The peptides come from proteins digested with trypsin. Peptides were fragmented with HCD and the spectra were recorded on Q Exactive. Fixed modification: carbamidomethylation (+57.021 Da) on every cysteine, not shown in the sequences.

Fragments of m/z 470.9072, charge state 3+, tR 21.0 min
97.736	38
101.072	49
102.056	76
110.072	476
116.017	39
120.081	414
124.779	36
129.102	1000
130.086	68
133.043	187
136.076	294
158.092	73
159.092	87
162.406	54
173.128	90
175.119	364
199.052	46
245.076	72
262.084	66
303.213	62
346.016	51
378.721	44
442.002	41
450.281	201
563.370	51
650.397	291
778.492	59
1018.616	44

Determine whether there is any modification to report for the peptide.
None to report.

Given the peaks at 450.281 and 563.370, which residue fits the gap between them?
Gap: 113.089 | Match: leucine or isoleucine (L/I) | Residue mass: 113.084

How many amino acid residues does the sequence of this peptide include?
11 residues long.

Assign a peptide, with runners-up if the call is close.
CEDEVKSIFKR (prob. 99%)

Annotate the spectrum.
y1 175.119 | y2 303.213 | y3 450.281 | y4 563.370 | y5 650.397 | y6 778.492 | y1-NH3 158.092 | a1 133.043 | a2 262.084 | internal ED 245.076 | imm E 102.056 | imm F 120.081

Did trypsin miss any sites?
2 (after K6 and K10).

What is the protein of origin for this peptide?
Betaine--homocysteine S-methyltransferase 1 (bhmt, B5DGE7), residues 128 to 138.